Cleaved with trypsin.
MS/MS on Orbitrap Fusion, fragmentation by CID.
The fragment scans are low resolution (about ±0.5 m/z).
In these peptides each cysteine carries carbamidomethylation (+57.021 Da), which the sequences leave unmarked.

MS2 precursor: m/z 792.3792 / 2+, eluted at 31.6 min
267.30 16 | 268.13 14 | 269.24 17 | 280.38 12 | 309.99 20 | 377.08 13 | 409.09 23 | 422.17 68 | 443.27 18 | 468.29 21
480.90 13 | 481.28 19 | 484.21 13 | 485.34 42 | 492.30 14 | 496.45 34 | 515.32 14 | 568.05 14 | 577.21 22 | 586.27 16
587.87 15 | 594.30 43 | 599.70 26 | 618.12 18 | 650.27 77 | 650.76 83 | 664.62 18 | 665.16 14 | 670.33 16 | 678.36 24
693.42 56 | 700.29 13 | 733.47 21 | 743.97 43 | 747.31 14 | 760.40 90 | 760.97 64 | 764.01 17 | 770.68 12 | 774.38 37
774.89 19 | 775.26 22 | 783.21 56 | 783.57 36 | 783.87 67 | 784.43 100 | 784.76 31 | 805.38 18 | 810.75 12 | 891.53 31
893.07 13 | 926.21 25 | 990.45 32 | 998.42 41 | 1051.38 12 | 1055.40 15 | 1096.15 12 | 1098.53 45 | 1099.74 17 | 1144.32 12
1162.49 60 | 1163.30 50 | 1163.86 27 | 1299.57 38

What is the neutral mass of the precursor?
1582.744 Da, from (m/z − 1.00728) × 2.

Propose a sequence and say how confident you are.
NAVHGDVSAM[Oxidation]TPGGVR, probability 99%

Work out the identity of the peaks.
422.17 = b4 | 468.29 = y5-17 | 485.34 = y5 | 577.21 = b6-17 | 586.27 = y6 | 594.30 = b6 | 650.76 = y13^2+ | 693.42 = b7 | 733.47 = y7 | 783.21 = p-18^2+ | 891.53 = y9 | 990.45 = y10 | 998.42 = b10 | 1162.49 = y12 | 1163.30 = y12 isotope | 1299.57 = y13

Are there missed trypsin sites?
Missed sites: 0.

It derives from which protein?
Serine hydroxymethyltransferase (AB1Y20_004229, A0AB34J648), residues 387 to 402.

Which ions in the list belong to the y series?
y5, y6, y7, y9, y10, y12 and y13.

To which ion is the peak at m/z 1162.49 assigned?
At m/z 1162.49 the ion is y12, which denotes the last 12 residues (GDVSAMTPGGVR), charge 1+.